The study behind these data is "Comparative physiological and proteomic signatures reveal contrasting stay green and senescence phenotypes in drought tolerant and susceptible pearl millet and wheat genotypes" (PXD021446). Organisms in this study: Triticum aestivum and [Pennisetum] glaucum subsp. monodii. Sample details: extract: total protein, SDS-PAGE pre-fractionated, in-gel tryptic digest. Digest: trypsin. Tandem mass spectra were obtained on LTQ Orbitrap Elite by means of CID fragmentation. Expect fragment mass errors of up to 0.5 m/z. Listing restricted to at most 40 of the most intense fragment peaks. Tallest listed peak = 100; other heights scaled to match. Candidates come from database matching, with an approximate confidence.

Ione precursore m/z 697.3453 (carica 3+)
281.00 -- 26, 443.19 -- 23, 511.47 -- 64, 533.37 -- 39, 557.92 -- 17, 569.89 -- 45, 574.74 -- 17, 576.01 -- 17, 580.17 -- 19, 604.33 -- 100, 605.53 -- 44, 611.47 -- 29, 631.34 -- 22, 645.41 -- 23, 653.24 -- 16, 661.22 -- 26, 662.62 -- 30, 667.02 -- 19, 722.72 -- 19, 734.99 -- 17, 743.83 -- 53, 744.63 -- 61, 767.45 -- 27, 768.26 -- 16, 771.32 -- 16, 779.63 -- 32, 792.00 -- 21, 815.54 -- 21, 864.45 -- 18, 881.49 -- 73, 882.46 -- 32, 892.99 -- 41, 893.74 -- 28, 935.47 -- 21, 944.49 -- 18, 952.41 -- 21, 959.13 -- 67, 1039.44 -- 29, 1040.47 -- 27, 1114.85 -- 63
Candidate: ITIDPDDPTAVANYAQVMR (confidence 90%)
Share of listed intensity explained: 57%
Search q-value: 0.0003
Observed mass: 2089.014 Da
Residues the ladder does not order: I1-D4, P5-D7, P8-A10, Q16-V17, M18-R19
Fragment ions: y5 604.33, y7 881.49, b10-H2O^2 511.47, b14^2 743.83, b11^2 569.89, b17^2 892.99, y4 533.37, y7 iso1 882.46, b15^2 779.63, b13^2 662.62, b10 1039.44, y6 767.45, y12^2 661.22, b4 443.19, y8 952.41, y8-NH3 935.47, y15-H2O^2 815.54, y7-NH3 864.45, b14-H2O^2 734.99, y6 iso1 768.26, b13-H2O^2 653.24